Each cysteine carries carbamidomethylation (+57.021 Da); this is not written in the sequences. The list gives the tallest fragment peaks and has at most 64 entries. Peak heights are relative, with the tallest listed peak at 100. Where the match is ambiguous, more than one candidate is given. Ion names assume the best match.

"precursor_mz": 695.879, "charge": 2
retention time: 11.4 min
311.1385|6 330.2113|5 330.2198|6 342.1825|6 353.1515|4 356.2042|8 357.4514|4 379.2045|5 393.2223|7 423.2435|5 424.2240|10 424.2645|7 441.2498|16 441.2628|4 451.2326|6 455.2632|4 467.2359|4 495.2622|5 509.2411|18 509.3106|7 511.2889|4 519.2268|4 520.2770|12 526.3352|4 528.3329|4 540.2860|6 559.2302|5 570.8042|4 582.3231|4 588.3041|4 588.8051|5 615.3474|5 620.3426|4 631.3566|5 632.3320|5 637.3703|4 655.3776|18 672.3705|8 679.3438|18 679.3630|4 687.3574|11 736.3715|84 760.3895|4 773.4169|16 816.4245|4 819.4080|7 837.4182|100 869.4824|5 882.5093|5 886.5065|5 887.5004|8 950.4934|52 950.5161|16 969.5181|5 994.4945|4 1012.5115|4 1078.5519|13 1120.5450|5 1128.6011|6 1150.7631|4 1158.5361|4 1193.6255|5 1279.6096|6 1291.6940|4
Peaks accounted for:
  509.2411 y5
  679.3438 y7
  736.3715 y8
  837.4182 y9
  950.4934 y10
  1078.5519 y11
  441.2498 b4
  655.3776 b6
  882.5093 b9
  969.5181 b10
  615.3474 y7-CH4SO
  672.3705 y8-CH4SO
  773.4169 y9-CH4SO
  819.4080 y9-H2O
  886.5065 y10-CH4SO
  467.2359 y10-NH3++
  1128.6011 y12-CH4SO
  423.2435 b4-H2O
  424.2240 b4-NH3
  637.3703 b6-H2O
  687.3574 precursor-NH3++
  455.2632 int VNQL
Match: VVNQLTGGLSGM(ox)AK
Assignment confidence: confident
Calculated monoisotopic mass: 1389.7286 Da
Explained intensity: 65%
Bonds covered: 7 of 13
Measured neutral mass: 1389.743 Da
Residues the ladder does not order: V1-N3, G8-L9, G11-K14

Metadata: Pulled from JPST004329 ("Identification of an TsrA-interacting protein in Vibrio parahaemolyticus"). Recorded for this sample: organism: Vibrio parahaemolyticus; strain: RIMD2210633. Digestion: trypsin.